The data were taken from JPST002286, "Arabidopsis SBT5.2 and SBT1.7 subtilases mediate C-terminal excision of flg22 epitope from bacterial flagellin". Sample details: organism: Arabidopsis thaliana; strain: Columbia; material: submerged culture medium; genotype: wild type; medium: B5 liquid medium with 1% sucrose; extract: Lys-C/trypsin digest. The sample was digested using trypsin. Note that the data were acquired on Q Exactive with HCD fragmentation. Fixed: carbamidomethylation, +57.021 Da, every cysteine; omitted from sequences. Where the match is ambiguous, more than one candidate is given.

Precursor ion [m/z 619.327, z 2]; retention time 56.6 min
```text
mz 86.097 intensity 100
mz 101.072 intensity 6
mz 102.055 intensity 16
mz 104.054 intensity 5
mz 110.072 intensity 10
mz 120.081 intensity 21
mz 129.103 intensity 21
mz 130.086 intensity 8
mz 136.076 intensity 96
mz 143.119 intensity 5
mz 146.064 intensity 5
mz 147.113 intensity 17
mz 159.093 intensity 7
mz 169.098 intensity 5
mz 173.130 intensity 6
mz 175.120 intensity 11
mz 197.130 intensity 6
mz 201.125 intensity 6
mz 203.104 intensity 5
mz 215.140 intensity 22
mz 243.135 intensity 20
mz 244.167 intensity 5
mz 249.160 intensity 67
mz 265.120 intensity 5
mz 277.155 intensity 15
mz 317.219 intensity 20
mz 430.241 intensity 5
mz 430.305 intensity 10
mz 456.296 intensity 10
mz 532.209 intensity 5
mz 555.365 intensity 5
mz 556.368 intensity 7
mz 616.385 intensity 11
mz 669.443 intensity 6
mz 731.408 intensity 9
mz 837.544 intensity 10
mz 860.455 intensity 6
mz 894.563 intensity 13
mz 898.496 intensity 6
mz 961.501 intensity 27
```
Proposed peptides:
- LYTEDWIGLK - 99%
Monoisotopic mass: 1236.6390 Da
Matched intensity: 69%
Cleavages seen: 7 of 9
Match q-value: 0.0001
Fragment annotation:
86.097 imm(L/I)
102.055 imm(E)
129.103 y(1)-H2O
130.086 y(1)-NH3
136.076 imm(Y)
147.113 y(1)
159.093 imm(W)
249.160 a(2)
265.120 int YT
277.155 b(2)
317.219 y(3)
430.305 y(4)
532.209 int TEDW
616.385 y(5)
731.408 y(6)
860.455 y(7)
961.501 y(8)